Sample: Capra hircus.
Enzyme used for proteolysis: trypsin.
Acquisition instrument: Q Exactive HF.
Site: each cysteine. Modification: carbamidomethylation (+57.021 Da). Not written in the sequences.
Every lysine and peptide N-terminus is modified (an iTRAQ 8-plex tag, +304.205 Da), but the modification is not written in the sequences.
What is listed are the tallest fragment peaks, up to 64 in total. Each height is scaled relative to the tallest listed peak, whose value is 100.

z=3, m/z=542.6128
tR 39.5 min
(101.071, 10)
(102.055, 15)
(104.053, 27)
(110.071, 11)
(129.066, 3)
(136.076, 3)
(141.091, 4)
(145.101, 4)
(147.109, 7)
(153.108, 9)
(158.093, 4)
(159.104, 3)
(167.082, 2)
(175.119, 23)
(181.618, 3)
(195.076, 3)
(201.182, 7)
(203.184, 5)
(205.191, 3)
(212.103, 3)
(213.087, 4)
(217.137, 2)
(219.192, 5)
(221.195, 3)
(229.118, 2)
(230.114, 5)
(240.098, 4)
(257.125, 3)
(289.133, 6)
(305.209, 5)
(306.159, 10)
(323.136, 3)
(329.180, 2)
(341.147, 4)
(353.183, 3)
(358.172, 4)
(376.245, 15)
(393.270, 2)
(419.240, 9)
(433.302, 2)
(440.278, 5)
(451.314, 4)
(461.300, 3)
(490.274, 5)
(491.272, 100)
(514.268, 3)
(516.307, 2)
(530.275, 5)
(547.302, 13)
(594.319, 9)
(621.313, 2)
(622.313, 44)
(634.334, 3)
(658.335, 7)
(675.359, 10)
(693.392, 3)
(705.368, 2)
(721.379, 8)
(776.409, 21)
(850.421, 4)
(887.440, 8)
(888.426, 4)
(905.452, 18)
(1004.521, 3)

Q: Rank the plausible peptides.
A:
1) ADMVETQQLMR - 99%

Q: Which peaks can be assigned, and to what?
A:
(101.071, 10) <immonium Q>
(102.055, 15) <immonium E>
(104.053, 27) <immonium M>
(110.071, 11) <unassigned>
(129.066, 3) <unassigned>
(136.076, 3) <unassigned>
(141.091, 4) <unassigned>
(145.101, 4) <unassigned>
(147.109, 7) <unassigned>
(153.108, 9) <unassigned>
(158.093, 4) <y1-NH3>
(159.104, 3) <unassigned>
(167.082, 2) <unassigned>
(175.119, 23) <y1>
(181.618, 3) <unassigned>
(195.076, 3) <unassigned>
(201.182, 7) <unassigned>
(203.184, 5) <unassigned>
(205.191, 3) <unassigned>
(212.103, 3) <int(TQ-H2O)>
(213.087, 4) <unassigned>
(217.137, 2) <unassigned>
(219.192, 5) <unassigned>
(221.195, 3) <unassigned>
(229.118, 2) <int(VE)>
(230.114, 5) <int(TQ)>
(240.098, 4) <unassigned>
(257.125, 3) <int(QQ)>
(289.133, 6) <y2-NH3>
(305.209, 5) <unassigned>
(306.159, 10) <y2>
(323.136, 3) <unassigned>
(329.180, 2) <unassigned>
(341.147, 4) <unassigned>
(353.183, 3) <unassigned>
(358.172, 4) <int(TQQ)>
(376.245, 15) <b1>
(393.270, 2) <unassigned>
(419.240, 9) <y3>
(433.302, 2) <unassigned>
(440.278, 5) <unassigned>
(451.314, 4) <unassigned>
(461.300, 3) <unassigned>
(490.274, 5) <unassigned>
(491.272, 100) <b2>
(514.268, 3) <unassigned>
(516.307, 2) <unassigned>
(530.275, 5) <y4-NH3>
(547.302, 13) <y4>
(594.319, 9) <a3>
(621.313, 2) <unassigned>
(622.313, 44) <b3>
(634.334, 3) <unassigned>
(658.335, 7) <y5-NH3>
(675.359, 10) <y5>
(693.392, 3) <a4>
(705.368, 2) <unassigned>
(721.379, 8) <b4>
(776.409, 21) <y6>
(850.421, 4) <b5>
(887.440, 8) <y7-H2O>
(888.426, 4) <y7-NH3>
(905.452, 18) <y7>
(1004.521, 3) <y8>

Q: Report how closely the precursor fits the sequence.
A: Taking 542.6146 as the calculated m/z, the error equals -3.3 ppm.

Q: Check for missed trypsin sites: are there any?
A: The peptide contains none.

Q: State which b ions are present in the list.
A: b1, b2, b3, b4 and b5.